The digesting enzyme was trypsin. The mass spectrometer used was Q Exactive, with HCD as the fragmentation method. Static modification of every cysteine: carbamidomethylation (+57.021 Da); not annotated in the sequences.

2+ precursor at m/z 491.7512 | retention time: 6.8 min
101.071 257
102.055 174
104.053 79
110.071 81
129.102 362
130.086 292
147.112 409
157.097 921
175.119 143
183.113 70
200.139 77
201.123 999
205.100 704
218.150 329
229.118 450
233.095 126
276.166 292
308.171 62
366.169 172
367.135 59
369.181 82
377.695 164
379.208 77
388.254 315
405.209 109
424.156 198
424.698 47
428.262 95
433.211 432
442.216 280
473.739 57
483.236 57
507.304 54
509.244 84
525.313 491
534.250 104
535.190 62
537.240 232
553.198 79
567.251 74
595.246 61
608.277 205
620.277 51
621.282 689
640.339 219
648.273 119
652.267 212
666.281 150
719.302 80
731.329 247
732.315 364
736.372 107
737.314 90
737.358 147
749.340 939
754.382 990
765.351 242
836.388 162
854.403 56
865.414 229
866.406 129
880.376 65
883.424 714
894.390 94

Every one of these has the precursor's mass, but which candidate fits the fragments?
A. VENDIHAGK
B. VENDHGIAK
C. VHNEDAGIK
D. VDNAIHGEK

B, namely VENDHGIAK.

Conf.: very strong, 99%
Peak assignments:
147.112,y1 +K
218.150,y2 +A
388.254,y4 +GI
525.313,y5 +H
640.339,y6 +D
754.382,y7 +N
377.695,y7^2
883.424,y8 +E
442.216,y8^2
229.118,b2 +VE
595.246,b5 +NDH
652.267,b6 +G
765.351,b7 +I
836.388,b8 +A
129.102,y1-18
130.086,y1-17
200.139,y2-18
736.372,y7-18
737.358,y7-17
369.181,y7-17^2
865.414,y8-18
866.406,y8-17
433.211,y8-18^2
201.123,a2
567.251,a5
483.236,parent-17^2
308.171,HGI internal
367.135,NDH internal
379.208,HGIA internal
424.156,NDHG internal
102.055,E immonium
110.071,H immonium